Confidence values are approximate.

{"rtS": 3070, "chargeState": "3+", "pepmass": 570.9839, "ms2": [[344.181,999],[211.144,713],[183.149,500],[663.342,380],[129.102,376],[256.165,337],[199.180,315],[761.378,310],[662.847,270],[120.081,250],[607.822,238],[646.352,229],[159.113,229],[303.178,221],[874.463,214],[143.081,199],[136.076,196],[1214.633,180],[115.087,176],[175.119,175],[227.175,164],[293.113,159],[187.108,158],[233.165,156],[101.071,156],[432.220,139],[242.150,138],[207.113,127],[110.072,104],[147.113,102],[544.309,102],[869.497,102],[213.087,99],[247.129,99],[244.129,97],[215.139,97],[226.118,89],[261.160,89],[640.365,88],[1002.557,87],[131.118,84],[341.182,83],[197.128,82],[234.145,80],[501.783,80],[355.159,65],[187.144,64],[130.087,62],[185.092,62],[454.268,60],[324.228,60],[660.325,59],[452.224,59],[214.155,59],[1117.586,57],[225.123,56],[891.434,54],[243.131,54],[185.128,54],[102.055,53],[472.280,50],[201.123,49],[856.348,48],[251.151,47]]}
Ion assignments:
175.12  y1 +R
303.18  y2 +Q
432.22  y3 +E
646.35  y5 +TI
761.38  y6 +D
874.46  y7 +L
1002.56  y8 +K
501.78  y8^2
1117.59  y9 +D
1214.63  y10 +P
607.82  y10^2
143.08  b2 +AA
256.17  b3 +L
640.37  b12^2
662.85  y11-H2O^2
663.34  y11-NH3^2
115.09  a2
341.18  PDK internal
344.18  TIE internal
454.27  PDKL internal
101.07  Imm-Q
102.06  Imm-E
ID: AALIQPDKLDTIEQR
ID confidence: 99%
Mods: none
Molecular formula: C74H127N21O25
Error: -0.8 ppm
Explained intensity: 46%
Protein match: Dynactin subunit 2 (DCTN2-p50, Q7K2D2)
Organism: Drosophila melanogaster
Observed mass: 1709.930 Da
Order not shown by the fragments: I4-Q5, T11-I12

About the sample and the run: The specimen is from Drosophila melanogaster. Proteins were digested with trypsin. Fragmentation was carried out by HCD, with Q Exactive as the instrument.